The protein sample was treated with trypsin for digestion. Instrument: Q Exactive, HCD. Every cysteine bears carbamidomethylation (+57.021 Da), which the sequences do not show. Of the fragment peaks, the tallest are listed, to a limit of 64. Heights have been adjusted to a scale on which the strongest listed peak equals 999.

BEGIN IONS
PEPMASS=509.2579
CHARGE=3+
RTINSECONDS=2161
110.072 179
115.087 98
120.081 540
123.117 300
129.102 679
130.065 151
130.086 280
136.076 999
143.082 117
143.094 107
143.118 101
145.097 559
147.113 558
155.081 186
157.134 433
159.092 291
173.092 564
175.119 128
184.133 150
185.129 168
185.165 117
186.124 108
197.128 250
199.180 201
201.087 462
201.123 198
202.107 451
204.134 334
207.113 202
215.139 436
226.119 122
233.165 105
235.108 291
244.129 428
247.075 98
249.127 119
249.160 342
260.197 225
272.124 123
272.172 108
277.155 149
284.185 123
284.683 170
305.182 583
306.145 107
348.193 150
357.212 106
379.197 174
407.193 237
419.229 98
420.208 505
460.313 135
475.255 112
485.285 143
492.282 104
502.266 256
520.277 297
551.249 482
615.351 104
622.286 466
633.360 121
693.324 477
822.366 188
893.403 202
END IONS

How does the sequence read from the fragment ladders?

The neutral mass calculated from the precursor m/z 509.2579 and charge 3+ is 1524.752 Da.

y ions, from the C-terminus, starting at water plus a proton (19.018):
y1 147.113: +128.095 = K
y2 204.134: +57.021 = G
y3 305.182: +101.048 = T
y4 420.208: +115.026 = D
y5 551.249: +131.041 = M
y6 622.286: +71.037 = A
y7 693.324: +71.038 = A
y8 822.366: +129.042 = E
y9 893.403: +71.037 = A
Last y -> MH+ (whole peptide): 632.36 = an open gap

Stepping through the b ions from the N-terminus, beginning from a proton (1.007):
b2 173.092: +172.085 = tentatively A + T, order unknown
b3 244.129: +71.037 = A
b4 407.193: +163.064 = Y
b5 520.277: +113.084 = L/I
b6 633.360: +113.083 = L/I

What the steps support is <gap 172.085>AYLLAEAAMDTGK; they leave the rest open. Any L could be I.

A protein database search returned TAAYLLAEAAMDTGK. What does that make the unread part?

172.085 = TA (calculated 172.085)
Its calculated mass is 1524.749 Da, and the precursor gives 1524.752.

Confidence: 99%
Explained peaks:
- 136.076: imm. Y
- 129.102: y(1)-H2O
- 305.182: y(3)
- 173.092: b(2)
- 145.097: a(2)
- 147.113: y(1)
- 420.208: y(4)
- 551.249: y(5)
- 693.324: y(7)
- 622.286: y(6)
- 201.087: AE internal
- 157.134: LA-CO internal
- 244.129: b(3)
- 249.160: YL-CO internal
- 204.134: y(2)
- 520.277: b(5)
- 235.108: AY internal
- 130.086: y(1)-NH3
- 502.266: b(5)-H2O
- 407.193: b(4)
- 893.403: y(9)
- 207.113: AY-CO internal
- 822.366: y(8)
- 155.081: b(2)-H2O
- 379.197: a(4)
- 185.129: LA internal
- 348.193: AYL internal
- 277.155: YL internal
- 272.124: AEA internal
- 226.119: b(3)-H2O
- 633.360: b(6)
- 143.082: AA internal
- 186.124: y(2)-H2O
- 306.145: AAY internal
- 492.282: a(5)
- 615.351: b(6)-H2O
- 115.087: AA-CO internal
- 419.229: AAYL internal
- 247.075: MD internal